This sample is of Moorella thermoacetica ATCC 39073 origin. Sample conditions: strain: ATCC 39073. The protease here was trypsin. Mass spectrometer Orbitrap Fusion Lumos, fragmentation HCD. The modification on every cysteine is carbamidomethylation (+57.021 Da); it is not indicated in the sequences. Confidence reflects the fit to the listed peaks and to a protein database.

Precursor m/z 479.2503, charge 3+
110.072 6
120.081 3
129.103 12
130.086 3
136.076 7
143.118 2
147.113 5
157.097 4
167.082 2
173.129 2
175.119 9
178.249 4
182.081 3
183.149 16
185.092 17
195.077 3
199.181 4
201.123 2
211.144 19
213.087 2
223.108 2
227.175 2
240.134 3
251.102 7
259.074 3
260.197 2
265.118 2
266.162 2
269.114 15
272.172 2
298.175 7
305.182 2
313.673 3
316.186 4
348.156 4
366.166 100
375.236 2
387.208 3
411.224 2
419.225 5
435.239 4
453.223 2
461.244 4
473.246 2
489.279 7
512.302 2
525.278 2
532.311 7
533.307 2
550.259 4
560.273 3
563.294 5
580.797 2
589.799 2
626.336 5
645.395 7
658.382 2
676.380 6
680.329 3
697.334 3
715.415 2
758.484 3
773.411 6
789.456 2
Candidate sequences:
1) EKEYLFHNLSR (prob. 0.99)
Chemical formula: C65H98N18O19
Precursor error: +2.4 ppm
Matched intensity: 23%
Cleavages seen: 8 of 10
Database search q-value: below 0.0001
Measured neutral mass: 1434.729 Da
Order taken from the database: E1-K2, L9-S10
Peak assignments: 175.119 y1, 375.236 y3, 489.279 y4, 626.336 y5, 313.673 y5(2+), 773.411 y6, 387.208 y6(2+), 525.278 y8(2+), 589.799 y9(2+), 550.259 b4, 435.239 y7-NH3(2+), 580.797 y9-H2O(2+), 240.134 b2-H2O, 185.092 b3-H2O(2+), 473.246 p-H2O(3+), 110.072 imm. H, 120.081 imm. F, 136.076 imm. Y
Another precursor seems to contribute: KHPAEILLINASK, charge 3, m/z 478.62; its peaks: 147.113 y1, 266.162 b2, 305.182 y3, 419.225 y4, 532.311 y5, 563.294 b5, 645.395 y6, 676.380 b6, 758.484 y7